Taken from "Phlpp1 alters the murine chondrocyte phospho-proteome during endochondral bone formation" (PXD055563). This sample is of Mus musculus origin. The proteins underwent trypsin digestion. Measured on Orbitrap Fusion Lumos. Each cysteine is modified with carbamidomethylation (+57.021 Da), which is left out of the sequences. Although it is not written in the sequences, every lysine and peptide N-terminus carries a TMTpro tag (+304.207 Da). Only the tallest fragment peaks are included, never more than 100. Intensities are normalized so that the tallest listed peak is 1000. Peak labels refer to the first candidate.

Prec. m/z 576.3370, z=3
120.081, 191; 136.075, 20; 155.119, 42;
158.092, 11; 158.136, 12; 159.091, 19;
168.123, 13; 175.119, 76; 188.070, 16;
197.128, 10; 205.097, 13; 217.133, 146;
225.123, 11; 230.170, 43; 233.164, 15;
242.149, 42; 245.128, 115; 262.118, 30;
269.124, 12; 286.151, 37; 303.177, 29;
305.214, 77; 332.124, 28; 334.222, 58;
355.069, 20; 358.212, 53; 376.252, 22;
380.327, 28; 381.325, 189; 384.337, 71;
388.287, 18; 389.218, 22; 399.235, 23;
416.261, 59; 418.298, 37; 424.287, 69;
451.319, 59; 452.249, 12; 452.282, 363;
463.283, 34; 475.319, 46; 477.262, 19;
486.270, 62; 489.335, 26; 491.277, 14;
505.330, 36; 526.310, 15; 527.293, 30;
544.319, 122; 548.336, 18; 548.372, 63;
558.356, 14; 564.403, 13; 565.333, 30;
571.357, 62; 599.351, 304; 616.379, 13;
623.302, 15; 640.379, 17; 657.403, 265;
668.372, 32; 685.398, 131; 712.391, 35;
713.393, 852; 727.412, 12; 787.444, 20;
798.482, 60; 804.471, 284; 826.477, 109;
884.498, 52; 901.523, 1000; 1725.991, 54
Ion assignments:
175.119 → y1 +R
303.177 → y2 +Q
416.261 → y3 +L
544.319 → y4 +Q
657.403 → y5 +L
804.471 → y6 +F
901.523 → y7 +P
452.282 → b1 +F
599.351 → b2 +F
713.393 → b3 +N
826.477 → b4 +I
158.092 → y1-NH3
286.151 → y2-NH3
399.235 → y3-NH3
526.310 → y4-H2O
527.293 → y4-NH3
640.379 → y5-NH3
787.444 → y6-NH3
884.498 → y7-NH3
424.287 → a1
571.357 → a2
685.398 → a3
798.482 → a4
217.133 → PF-CO internal
242.149 → LQ internal
245.128 → PF internal
262.118 → FN internal
358.212 → IPF internal
389.218 → FLQ internal
486.270 → PFLQ internal
727.412 → PFLQLQ internal
120.081 → imm F
305.214 → tag ion
Putative peptide: FFNIPFLQLQR
Probability: 99%
Modified residues: only the fixed ones
Intensity explained: 79%
Bond coverage: 10 of 10
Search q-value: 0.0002
Taxon: Mus musculus
Stretches of unproven order: none